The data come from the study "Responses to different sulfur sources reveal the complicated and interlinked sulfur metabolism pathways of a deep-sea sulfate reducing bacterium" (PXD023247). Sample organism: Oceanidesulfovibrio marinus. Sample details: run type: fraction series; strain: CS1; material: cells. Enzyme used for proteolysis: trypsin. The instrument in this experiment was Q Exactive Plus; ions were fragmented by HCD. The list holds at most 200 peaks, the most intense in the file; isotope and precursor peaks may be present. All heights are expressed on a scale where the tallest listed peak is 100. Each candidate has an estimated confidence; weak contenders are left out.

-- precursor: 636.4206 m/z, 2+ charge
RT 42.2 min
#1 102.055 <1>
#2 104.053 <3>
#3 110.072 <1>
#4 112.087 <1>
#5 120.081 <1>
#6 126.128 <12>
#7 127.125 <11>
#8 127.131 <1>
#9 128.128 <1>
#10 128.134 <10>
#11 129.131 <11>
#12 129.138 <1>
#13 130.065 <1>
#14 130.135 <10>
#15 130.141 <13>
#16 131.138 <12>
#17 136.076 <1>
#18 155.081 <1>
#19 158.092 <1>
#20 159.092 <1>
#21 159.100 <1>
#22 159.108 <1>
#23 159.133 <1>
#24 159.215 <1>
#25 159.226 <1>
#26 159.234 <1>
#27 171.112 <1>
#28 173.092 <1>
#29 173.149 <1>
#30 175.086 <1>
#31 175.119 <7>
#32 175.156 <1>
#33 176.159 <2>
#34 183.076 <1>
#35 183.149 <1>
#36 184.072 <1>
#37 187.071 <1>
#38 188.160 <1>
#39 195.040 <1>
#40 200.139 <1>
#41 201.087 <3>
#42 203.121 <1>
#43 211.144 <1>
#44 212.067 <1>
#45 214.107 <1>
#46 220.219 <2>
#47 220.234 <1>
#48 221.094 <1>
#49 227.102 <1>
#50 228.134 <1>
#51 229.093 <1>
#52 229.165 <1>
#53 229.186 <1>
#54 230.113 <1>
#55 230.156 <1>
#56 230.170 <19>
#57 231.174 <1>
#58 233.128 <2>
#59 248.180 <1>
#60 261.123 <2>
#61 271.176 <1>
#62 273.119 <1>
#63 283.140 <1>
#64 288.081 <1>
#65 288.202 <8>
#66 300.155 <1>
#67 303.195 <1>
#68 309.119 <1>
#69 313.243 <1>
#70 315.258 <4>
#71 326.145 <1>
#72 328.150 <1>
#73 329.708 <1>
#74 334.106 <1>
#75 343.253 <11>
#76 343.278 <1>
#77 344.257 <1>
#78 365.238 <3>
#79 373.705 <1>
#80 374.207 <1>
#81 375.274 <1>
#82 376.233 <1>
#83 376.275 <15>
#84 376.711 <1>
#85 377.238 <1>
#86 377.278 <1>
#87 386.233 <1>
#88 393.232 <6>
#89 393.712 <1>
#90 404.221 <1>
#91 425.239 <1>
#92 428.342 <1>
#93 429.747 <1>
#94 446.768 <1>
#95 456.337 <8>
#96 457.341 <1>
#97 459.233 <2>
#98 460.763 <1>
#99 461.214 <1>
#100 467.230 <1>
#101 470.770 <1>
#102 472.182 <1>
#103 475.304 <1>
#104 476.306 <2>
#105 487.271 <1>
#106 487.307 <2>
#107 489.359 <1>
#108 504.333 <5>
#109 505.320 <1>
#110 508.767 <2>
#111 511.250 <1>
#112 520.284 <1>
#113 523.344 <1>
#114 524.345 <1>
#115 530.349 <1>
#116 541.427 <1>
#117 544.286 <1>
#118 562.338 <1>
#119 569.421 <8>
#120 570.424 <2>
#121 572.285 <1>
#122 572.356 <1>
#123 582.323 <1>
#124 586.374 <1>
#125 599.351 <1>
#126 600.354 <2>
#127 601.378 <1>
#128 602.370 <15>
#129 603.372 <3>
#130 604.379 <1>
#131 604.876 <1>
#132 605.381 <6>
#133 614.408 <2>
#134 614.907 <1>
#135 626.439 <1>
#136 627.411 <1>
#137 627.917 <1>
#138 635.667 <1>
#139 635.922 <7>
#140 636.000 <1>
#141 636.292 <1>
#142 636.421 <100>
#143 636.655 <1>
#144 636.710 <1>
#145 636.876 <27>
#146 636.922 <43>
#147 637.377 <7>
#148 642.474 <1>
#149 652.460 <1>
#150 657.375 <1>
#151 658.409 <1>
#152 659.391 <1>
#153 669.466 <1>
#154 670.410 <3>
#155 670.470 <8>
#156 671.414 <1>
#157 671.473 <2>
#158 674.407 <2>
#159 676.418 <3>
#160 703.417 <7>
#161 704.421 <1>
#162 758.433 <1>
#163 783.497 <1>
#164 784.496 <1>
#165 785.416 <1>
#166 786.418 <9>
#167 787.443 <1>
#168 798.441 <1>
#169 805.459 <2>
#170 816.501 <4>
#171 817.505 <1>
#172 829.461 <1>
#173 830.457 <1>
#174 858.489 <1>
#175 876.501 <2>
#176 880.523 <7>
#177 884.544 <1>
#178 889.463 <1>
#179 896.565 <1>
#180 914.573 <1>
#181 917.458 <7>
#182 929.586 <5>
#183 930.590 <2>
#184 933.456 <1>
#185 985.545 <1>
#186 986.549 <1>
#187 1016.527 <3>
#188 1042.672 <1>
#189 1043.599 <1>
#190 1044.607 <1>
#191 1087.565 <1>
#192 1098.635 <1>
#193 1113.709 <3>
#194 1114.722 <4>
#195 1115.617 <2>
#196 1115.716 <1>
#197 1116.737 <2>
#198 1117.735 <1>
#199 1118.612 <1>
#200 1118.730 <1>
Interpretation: (+229.16)-LLLTPEK(+229.16)
Confidence: confident, 99%
Modified residues: a TMT 6/10/11-plex tag on the N-terminus and a TMT 6/10/11-plex tag on K7 | Precursor error: +0.0 ppm | Bonds covered: 6 of 6 | Taxon: Oceanidesulfovibrio marinus | Precursor neutral mass: 1270.827 Da | Order not shown by the fragments: none
Peak labels:
m/z 102.06: immonium E
m/z 126.13: reporter ion
m/z 127.13: reporter ion
m/z 127.13: reporter ion
m/z 128.13: reporter ion
m/z 128.13: reporter ion
m/z 129.13: reporter ion
m/z 129.14: reporter ion
m/z 130.14: reporter ion
m/z 130.14: reporter ion
m/z 131.14: reporter ion
m/z 230.17: whole tag
m/z 231.17: whole tag+i
m/z 315.26: a1
m/z 328.15: TPE internal
m/z 343.25: b1
m/z 344.26: b1+i
m/z 376.28: y1
m/z 377.28: y1+i
m/z 428.34: a2
m/z 456.34: b2
m/z 457.34: b2+i
m/z 487.31: y2-18
m/z 505.32: y2
m/z 541.43: a3
m/z 569.42: b3
m/z 570.42: b3+i
m/z 602.37: y3
m/z 603.37: y3+i
m/z 604.38: y3+2i
m/z 627.41: parent-18^2
m/z 627.92: parent-18^2+i
m/z 636.42: parent^2
m/z 642.47: a4
m/z 652.46: b4-18
m/z 670.47: b4
m/z 671.47: b4+i
m/z 703.42: y4
m/z 704.42: y4+i
m/z 816.50: y5
m/z 817.51: y5+i
m/z 896.57: b6
m/z 929.59: y6
m/z 930.59: y6+i